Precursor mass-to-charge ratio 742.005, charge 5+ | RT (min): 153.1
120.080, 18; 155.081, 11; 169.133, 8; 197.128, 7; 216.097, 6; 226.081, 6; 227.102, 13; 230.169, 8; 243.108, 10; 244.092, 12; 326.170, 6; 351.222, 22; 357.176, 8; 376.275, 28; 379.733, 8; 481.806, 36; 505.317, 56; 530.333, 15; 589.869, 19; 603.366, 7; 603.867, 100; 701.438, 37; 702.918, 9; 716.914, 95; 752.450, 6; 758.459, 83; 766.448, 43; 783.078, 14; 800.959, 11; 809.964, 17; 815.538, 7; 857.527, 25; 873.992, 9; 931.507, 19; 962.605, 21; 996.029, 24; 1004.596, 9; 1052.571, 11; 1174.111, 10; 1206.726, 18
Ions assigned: 376.275 (y1), 505.317 (y2), 701.438 (y4), 351.222 (y4++), 758.459 (y5), 379.733 (y5++), 857.527 (y6), 1004.596 (y7), 815.538 (b3), 962.605 (b4), 481.806 (b4++), 530.333 (b5++), 1206.726 (b6), 603.867 (b6++), 716.914 (b8++), 766.448 (b9++), 809.964 (b10++), 873.992 (b11++), 931.507 (b12++), 996.029 (b13++), 1052.571 (b14++), 1174.111 (b16++), 800.959 (b10-H2O++), 155.081 (int(GP)), 169.133 (int(PV-CO)), 197.128 (int(PV)), 216.097 (int(SQ)), 227.102 (int(PE)), 243.108 (int(NQ)), 244.092 (int(QD)), 326.170 (int(PEV)), 357.176 (int(ELN)), 120.080 (immonium F), 230.169 (tag ion)
Rank 1: (tmt)-K(tmt)EVFPFPEVSQDELNEINQFVGPVEK(tmt)
Reliability: confident
Runners-up: none
Mods: a TMT 6/10/11-plex tag on the N-terminus, a TMT 6/10/11-plex tag on K1 and a TMT 6/10/11-plex tag on K26 | Formula: C162[13C]12H268N35[15N]3O50 | Calculated mass: 3704.9910 Da | Intensity explained: 93% | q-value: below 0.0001

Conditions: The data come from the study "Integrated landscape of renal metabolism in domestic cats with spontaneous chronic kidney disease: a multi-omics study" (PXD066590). Sample organism: Felis catus. Sample details: material: kidney cortex. Protease: trypsin. The peptides were measured on Orbitrap Fusion Lumos.